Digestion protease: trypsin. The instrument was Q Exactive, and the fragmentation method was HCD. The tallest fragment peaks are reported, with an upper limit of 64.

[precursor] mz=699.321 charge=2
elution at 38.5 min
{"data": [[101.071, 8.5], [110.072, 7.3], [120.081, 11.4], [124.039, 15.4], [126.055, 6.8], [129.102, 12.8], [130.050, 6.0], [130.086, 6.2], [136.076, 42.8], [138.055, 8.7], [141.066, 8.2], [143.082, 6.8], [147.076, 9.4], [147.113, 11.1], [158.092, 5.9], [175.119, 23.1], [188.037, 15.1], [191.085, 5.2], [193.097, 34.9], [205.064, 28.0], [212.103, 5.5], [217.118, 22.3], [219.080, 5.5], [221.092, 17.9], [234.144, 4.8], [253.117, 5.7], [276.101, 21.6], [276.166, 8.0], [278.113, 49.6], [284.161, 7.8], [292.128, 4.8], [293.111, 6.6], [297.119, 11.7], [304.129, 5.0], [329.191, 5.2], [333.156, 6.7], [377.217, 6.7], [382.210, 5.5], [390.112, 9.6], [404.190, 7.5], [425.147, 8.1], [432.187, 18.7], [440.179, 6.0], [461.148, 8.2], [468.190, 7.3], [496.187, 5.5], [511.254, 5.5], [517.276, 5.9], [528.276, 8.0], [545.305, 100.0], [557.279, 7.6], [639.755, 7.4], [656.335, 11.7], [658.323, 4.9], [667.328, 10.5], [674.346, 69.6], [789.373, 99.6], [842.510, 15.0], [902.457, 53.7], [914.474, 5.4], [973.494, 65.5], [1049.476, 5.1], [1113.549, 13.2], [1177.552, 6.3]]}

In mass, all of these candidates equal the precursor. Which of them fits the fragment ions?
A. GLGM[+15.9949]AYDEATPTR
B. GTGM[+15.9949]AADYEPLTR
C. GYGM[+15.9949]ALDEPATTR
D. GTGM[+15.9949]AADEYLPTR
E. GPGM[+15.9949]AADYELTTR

Choice C (GYGM[+15.9949]ALDEPATTR). Matches (b and y ions) = 5 for A, 2 for B, 13 for C, 2 for D and 4 for E.

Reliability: very strong, 99%
Interpreted peaks:
y1: 175.119
y2: 276.166
y3: 377.217
y5: 545.305
y6: 674.346
y7: 789.373
y8: 902.457
y9: 973.494
y11: 1177.552
b2: 221.092
b3: 278.113
b4: 425.147
b5: 496.187
y1-17: 158.092
y5-17: 528.276
y6-18: 656.335
y11-64: 1113.549
b5-64: 432.187
a2: 193.097
a5: 468.190
int. M[+15.9949]A-28: 191.085
int. GM[+15.9949]: 205.064
int. M[+15.9949]A: 219.080
int. GM[+15.9949]A: 276.101
imm. Y: 136.076